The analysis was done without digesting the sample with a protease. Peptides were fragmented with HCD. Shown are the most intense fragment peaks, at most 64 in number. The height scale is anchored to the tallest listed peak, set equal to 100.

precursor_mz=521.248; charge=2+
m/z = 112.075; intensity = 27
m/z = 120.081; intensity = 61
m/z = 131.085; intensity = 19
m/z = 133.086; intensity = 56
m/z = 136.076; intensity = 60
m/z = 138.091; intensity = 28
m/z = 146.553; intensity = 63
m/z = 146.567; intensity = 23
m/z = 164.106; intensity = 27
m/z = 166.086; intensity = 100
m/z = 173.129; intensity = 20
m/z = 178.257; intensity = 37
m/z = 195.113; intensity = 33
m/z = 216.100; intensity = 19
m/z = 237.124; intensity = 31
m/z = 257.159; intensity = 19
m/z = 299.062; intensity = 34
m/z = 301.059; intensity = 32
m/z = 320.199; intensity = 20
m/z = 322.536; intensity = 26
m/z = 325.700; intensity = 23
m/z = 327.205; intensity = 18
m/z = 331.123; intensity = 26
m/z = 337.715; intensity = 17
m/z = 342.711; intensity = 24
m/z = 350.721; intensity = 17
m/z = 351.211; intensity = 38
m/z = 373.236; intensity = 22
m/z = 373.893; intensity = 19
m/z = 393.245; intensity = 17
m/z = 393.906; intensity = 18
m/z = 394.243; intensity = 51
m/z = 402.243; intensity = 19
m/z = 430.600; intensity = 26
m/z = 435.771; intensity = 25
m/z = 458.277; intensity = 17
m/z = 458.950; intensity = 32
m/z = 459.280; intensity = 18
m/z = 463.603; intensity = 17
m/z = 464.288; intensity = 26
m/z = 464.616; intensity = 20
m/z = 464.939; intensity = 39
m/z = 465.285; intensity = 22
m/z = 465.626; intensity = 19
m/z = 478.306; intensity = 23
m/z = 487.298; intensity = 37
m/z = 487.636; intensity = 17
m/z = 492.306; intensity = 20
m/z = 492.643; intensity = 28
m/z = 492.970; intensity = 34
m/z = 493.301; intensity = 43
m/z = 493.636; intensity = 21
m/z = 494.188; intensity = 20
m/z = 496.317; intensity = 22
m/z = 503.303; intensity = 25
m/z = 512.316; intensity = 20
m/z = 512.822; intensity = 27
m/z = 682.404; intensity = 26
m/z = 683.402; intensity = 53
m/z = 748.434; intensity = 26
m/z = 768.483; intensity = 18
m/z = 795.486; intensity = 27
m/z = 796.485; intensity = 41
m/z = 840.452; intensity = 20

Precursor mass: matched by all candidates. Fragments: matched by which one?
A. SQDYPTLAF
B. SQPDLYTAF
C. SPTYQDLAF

A
For the b and y ions, the match counts are 5 for A, 3 for B and 2 for C.

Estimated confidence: very likely, 95%
Assignments: F immonium = 120.081, Y immonium = 136.076, y1 = 166.086, b2 = 216.100, y2 = 237.124, b3 = 331.123, b4 = 494.188